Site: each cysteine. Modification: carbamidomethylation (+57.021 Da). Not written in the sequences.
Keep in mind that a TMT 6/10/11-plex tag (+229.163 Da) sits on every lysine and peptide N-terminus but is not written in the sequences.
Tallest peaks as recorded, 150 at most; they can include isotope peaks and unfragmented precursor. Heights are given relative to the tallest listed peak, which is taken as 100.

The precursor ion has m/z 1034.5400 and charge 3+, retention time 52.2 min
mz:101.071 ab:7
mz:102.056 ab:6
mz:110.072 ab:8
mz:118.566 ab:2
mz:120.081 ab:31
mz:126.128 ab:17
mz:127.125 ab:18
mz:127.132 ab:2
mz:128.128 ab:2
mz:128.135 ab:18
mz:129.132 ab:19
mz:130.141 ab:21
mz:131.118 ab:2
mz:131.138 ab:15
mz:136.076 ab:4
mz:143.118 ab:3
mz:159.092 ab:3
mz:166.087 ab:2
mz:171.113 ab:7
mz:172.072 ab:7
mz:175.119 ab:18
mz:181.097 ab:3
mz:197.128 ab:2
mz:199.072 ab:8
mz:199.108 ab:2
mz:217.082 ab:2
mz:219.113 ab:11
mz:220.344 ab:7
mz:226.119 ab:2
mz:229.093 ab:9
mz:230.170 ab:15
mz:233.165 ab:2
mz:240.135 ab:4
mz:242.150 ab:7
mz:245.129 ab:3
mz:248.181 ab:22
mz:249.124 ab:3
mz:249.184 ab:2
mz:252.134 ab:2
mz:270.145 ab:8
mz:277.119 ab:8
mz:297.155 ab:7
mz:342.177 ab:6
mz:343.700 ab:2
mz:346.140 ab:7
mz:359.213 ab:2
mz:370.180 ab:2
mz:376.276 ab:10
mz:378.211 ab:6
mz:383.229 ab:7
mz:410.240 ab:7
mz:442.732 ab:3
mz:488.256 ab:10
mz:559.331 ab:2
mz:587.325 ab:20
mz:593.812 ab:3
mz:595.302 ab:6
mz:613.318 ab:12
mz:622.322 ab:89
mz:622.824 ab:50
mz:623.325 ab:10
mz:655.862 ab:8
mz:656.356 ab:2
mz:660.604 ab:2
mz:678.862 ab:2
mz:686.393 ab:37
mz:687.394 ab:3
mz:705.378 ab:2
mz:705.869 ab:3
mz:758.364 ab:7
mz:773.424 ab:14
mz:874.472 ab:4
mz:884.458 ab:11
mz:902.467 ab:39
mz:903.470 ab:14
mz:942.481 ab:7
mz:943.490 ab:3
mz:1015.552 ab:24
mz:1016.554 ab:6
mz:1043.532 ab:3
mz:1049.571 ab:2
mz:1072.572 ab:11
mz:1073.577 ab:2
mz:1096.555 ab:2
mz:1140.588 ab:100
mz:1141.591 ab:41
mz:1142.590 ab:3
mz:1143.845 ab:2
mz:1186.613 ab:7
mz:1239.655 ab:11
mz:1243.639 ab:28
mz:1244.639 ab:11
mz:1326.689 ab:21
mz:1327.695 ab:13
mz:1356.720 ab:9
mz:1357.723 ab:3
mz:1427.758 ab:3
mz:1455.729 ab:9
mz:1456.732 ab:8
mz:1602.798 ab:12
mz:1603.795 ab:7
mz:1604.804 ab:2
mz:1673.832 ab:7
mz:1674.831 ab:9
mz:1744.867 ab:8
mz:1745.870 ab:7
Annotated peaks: immonium E (102.06), immonium F (120.08), reporter ion (126.13), reporter ion (127.13), reporter ion (127.13), reporter ion (128.13), reporter ion (128.14), reporter ion (129.13), reporter ion (130.14), reporter ion (131.14), immonium Y (136.08), LG-CO internal (143.12), LG internal (171.11), GN internal (172.07), y1 (175.12), PT-H2O internal (181.10), VP internal (197.13), SE-H2O internal (199.07), PT internal (199.11), SE internal (217.08), AF internal (219.11), GNG internal (229.09), intact tag (230.17), GIA internal (242.15), FE-CO internal (249.12), PTA-H2O internal (252.13), PTA internal (270.15), FE internal (277.12), LGNG internal (342.18), b1 (359.21), PTAI internal (383.23), b2 (488.26), a3 (559.33), b3 (587.33), y4 (595.30), b4 (686.39), b4 M+1 (687.39), y5 (758.36), b5 (773.42), a6 (874.47), b6-H2O (884.46), b6 (902.47), b6 M+1 (903.47), y7 (942.48), y7 M+1 (943.49), b7 (1015.55), b7 M+1 (1016.55), y8 (1043.53), b8 (1072.57), b8 M+1 (1073.58), y9 (1140.59), y9 M+1 (1141.59), y9 M+2 (1142.59), b9 (1186.61), y10 (1239.66), b10 (1243.64), b10 M+1 (1244.64), y11 (1326.69), y11 M+1 (1327.70), b11 (1356.72), b11 M+1 (1357.72), b12 (1427.76), y12 (1455.73), y12 M+1 (1456.73), y13 (1602.80), y13 M+1 (1603.80), y13 M+2 (1604.80), y14 (1673.83), y14 M+1 (1674.83), y15 (1744.87), y15 M+1 (1745.87)
Sequence: EEVVSELGNGIAAFESVPTAIYCFLR selected as M+1 (90%)
PTMs: only the fixed ones
Molecular formula: C137[13C]4H219N32[15N]O43S
Theoretical neutral mass: 3099.5790 Da
Explained intensity: 74%

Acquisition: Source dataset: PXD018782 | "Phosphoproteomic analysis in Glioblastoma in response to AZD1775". Origin (species): Homo sapiens. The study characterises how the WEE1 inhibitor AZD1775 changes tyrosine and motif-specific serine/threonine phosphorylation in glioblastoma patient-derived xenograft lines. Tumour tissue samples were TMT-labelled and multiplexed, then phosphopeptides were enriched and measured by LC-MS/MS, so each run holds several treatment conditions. Proteolytic enzyme: trypsin. MS2 fragmentation method: HCD.